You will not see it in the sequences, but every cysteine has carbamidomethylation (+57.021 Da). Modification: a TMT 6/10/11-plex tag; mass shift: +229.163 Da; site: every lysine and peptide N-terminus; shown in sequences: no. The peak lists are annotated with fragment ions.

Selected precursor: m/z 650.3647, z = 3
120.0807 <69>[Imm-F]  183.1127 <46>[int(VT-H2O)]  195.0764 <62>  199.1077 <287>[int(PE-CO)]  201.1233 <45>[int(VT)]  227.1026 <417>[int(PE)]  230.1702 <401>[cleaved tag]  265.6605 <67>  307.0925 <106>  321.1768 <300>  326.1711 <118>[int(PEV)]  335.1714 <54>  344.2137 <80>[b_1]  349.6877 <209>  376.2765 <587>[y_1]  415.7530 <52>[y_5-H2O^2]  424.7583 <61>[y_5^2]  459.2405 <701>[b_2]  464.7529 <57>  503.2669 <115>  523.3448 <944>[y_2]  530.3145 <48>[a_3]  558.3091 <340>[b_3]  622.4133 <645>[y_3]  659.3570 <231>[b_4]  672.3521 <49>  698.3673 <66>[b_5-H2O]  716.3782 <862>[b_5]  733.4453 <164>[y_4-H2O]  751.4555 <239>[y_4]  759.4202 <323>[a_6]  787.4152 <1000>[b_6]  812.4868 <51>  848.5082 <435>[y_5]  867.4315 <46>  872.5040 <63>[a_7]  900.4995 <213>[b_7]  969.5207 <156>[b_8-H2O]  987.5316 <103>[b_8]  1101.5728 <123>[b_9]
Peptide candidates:
#1 NDVTGALSNPEVFK - 0.99
PTMs: only the fixed ones; Monoisotopic mass: 1948.0671 Da; Cleavages seen: 13 of 13; Source protein: Ribosyldihydronicotinamide dehydrogenase [quinone] (Nqo2, Q6AY80); Residues: 54-67; Order taken from the database: none

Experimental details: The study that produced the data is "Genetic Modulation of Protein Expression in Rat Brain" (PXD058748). Sample species: Rattus norvegicus. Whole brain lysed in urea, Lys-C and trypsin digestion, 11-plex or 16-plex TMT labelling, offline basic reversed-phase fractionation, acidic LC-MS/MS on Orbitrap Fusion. Conditions of this sample: material: whole brain. The peptides result from digestion with trypsin. Peptides were fragmented with HCD and the spectra were recorded on Orbitrap Fusion.